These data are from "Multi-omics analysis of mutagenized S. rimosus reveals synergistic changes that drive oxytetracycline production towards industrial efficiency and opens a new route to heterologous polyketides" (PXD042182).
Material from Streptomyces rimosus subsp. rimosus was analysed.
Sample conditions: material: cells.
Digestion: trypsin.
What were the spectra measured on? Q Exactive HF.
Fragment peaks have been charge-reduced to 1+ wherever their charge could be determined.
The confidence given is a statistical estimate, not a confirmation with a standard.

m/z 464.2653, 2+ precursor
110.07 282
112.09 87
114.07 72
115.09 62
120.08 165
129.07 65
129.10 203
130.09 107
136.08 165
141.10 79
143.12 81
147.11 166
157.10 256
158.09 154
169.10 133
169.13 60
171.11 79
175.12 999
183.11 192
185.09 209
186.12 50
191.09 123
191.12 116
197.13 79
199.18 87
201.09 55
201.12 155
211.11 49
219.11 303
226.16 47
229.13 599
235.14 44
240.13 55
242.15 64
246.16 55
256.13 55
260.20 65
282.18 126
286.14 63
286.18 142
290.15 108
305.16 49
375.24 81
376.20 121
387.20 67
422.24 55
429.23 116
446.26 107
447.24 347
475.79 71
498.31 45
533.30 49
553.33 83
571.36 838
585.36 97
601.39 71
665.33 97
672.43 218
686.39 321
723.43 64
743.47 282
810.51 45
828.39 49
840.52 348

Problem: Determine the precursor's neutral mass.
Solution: The neutral mass is 926.516 Da, from (m/z − 1.00728) × 2.

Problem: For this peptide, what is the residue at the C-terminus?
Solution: Arginine, i.e. R.

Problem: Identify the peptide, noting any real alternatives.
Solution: AGIDPVSLR
Posterior probability: 0.99

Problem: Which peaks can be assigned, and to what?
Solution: {"y1": 175.12, "y3": 375.24, "y5": 571.36, "y5++": 286.18, "y6": 686.39, "b2": 129.07, "b3": 242.15, "y1-NH3": 158.09, "int(GID)": 286.14, "imm R-NH3": 112.09}

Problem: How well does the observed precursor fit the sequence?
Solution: The m/z should be 464.2665 in theory, so the error is -2.7 ppm.

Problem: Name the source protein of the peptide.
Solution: Erythronolide synthase, modules 1 and 2 (eryA4, A0ABY3YT70), residues 1889 to 1897 (shared; other genes: 2).